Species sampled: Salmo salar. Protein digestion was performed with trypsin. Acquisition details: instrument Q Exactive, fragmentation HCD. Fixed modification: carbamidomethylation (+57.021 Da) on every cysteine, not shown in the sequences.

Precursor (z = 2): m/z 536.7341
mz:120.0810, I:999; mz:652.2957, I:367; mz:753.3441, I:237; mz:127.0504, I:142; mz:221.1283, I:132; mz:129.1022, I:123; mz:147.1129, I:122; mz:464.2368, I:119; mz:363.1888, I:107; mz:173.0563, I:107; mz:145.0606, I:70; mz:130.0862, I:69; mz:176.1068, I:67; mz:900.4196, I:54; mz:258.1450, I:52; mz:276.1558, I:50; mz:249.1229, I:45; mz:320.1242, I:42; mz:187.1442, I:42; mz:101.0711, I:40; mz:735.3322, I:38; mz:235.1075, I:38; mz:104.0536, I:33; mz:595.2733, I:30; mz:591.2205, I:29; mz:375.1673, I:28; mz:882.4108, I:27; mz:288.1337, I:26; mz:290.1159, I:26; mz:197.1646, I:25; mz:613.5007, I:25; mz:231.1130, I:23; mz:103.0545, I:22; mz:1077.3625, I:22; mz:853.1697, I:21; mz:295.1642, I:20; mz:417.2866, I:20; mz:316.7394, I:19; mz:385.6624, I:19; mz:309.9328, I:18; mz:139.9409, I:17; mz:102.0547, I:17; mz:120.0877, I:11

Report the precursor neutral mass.
The neutral mass is 1071.454 Da, from (m/z − 1.00728) × 2.

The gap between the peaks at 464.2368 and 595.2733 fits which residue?
Spacing 131.0365 -> methionine (M), residue mass 131.0405.

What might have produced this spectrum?
GDFTGMTSEK
Assignment confidence: 99%
Alternative assignments: none

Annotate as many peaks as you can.
imm E 102.0547, imm M 104.0536, imm F 120.0810, y1-H2O 129.1022, y1-NH3 130.0862, a2 145.0606, y1 147.1129, b2 173.0563, int FT-CO 221.1283, int FT-H2O 231.1130, int FT 249.1229, y2-H2O 258.1450, y2 276.1558, int TGM 290.1159, b3 320.1242, y3 363.1888, y4 464.2368, b6-H2O 591.2205, y5 595.2733, y6 652.2957, y7-H2O 735.3322, y7 753.3441, y8-H2O 882.4108, y8 900.4196

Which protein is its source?
Heparin cofactor 2 (LOC106603687, A0A1S3RLE8), residues 436 to 445; it is shared, with other genes numbering 1.

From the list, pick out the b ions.
b2 and b3.